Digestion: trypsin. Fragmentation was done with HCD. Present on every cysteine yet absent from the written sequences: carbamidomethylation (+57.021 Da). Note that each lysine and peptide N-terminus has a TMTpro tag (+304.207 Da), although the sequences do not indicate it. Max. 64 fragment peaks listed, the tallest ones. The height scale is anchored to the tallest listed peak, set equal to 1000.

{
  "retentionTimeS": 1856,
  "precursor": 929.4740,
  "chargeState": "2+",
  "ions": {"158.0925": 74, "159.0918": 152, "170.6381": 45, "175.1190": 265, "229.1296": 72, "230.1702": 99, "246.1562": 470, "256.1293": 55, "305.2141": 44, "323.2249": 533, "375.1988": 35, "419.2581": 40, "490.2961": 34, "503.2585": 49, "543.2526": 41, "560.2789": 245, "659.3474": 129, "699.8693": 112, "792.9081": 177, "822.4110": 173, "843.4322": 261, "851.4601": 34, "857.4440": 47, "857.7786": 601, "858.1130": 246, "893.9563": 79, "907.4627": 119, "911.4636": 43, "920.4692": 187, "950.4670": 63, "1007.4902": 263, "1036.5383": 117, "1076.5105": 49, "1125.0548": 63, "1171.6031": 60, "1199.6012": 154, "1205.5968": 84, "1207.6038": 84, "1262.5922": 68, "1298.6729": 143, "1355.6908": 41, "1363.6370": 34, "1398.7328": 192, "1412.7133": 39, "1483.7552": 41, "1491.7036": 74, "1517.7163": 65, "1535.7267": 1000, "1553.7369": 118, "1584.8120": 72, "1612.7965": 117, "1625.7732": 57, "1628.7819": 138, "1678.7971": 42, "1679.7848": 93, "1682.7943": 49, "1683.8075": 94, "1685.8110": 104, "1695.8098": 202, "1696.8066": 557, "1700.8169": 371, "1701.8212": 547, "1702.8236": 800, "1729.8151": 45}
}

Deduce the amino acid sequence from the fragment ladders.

For the precursor at m/z 929.4740 in charge state 2+, the neutral mass is 1856.933 Da.

The y-ion series, read from the C-terminus, with a start of 19.018 (water plus a proton):
y1 175.1190: +156.1012 = R
y2 246.1562: +71.0372 = A
y3 375.1988: +129.0426 = E
y 503.2585: +128.0597 = a gap consistent with Q, or A + G
y 560.2789: +57.0204 = G
y 659.3474: +99.0685 = V
y 822.4110: +163.0636 = Y
y 950.4670: +128.0560 = Q
y 1007.4902: +57.0232 = G
Subtract the last y ion from the whole peptide (MH+): 850.45 = an unread stretch

b ladder, starting at 1.007 for a proton, read from the N-terminus:
b 851.4601: +850.4528 = an unread stretch
b 1036.5383: +185.0782 = a gap consistent with A + N, or G + Q
b 1199.6012: +163.0629 = Y
b 1298.6729: +99.0717 = V
b 1355.6908: +57.0179 = G
b 1412.7133: +57.0225 = G
b 1483.7552: +71.0419 = A
b 1612.7965: +129.0413 = E
Delta mass, final b ion to full peptide (MH+ minus water): 227.13 = a gap consistent with A + R, or L/I + N, or Q + V

Sequence with mass gaps: <gap 850.4528>GQYVGGAEAR.

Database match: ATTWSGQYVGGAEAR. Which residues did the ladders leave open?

850.4528 Da is [+304.2071]-ATTWS, whose residues add up to 850.451.
Its calculated mass is 1856.934 Da, and the precursor gives 1856.933.

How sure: 0.99
Annotation:
158.0925 y1-17
159.0918 imm. W
175.1190 y1
229.1296 y2-17
246.1562 y2
305.2141 whole tag
375.1988 y3
503.2585 y5
543.2526 y6-17
560.2789 y6
659.3474 y7
822.4110 y8
851.4601 b5
920.4692 p-18(2+)
950.4670 y9
1007.4902 y10
1036.5383 b7
1076.5105 y11-18
1171.6031 a8
1199.6012 b8
1262.5922 y12-18
1298.6729 b9
1355.6908 b10
1363.6370 y13-18
1412.7133 b11
1483.7552 b12
1612.7965 b13